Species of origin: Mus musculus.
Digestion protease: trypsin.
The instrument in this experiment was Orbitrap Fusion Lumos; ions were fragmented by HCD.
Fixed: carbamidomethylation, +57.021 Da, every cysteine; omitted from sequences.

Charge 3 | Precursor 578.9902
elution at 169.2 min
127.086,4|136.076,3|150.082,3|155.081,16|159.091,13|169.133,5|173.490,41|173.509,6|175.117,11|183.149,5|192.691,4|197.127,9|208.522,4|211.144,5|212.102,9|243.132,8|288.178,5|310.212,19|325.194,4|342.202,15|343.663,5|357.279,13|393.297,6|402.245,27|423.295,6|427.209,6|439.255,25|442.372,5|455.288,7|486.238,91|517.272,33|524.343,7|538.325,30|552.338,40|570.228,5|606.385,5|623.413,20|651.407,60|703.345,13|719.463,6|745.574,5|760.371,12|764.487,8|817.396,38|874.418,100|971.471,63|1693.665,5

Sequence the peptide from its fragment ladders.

Neutral mass 1733.949 Da (precursor m/z 578.9902, 3+).

y series | from C-terminus | start H2O + H+ (19.018):
y1 175.117: +156.099 = R
y3 402.245: +227.128 = perhaps A + R, or L/I + N, or Q + V (order unknown)
y4 517.272: +115.027 = D
y5 703.345: +186.073 = W
y6 760.371: +57.026 = G
y7 817.396: +57.025 = G
y8 874.418: +57.022 = G
y9 971.471: +97.053 = P
Mass difference, last y ion to MH+: 763.49 = an unresolved gap

Series: b; read from: N-terminus; start: a proton (1.007):
b2 211.144: +210.137 = perhaps L/I + P (order unknown)
b3 310.212: +99.068 = V
b4 423.295: +113.083 = L/I
b5 552.338: +129.043 = E
b6 651.407: +99.069 = V
b7 764.487: +113.080 = L/I

Reading, N- to C-terminus: [gap 210.137]VLEVLPGGGWD[gap 227.128]R (unresolved stretches are given as masses). I and L are not distinguished.

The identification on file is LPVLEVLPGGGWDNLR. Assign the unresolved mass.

LP weighs 210.137, for the gap of 210.137.
NL weighs 227.127, for the gap of 227.128.
Its calculated mass is 1733.946 Da, and the precursor gives 1733.949.

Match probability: 99%
Fragment annotation: 175.117 is y1 +R, 402.245 is y3 +NL, 517.272 is y4 +D, 703.345 is y5 +W, 760.371 is y6 +G, 817.396 is y7 +G, 874.418 is y8 +G, 971.471 is y9 +P, 486.238 is y9++, 211.144 is b2 +LP, 310.212 is b3 +V, 423.295 is b4 +L, 552.338 is b5 +E, 651.407 is b6 +V, 764.487 is b7 +L, 343.663 is y5-NH3++, 183.149 is a2, 524.343 is a5, 623.413 is a6, 127.086 is internal PG-CO, 155.081 is internal PG, 169.133 is internal PV-CO, 197.127 is internal PV, 212.102 is internal PGG, 243.132 is internal LE, 342.202 is internal VLE, 439.255 is internal PVLE, 455.288 is internal LEVL, 538.325 is internal PVLEV, 570.228 is internal PGGGWD, 159.091 is imm(W)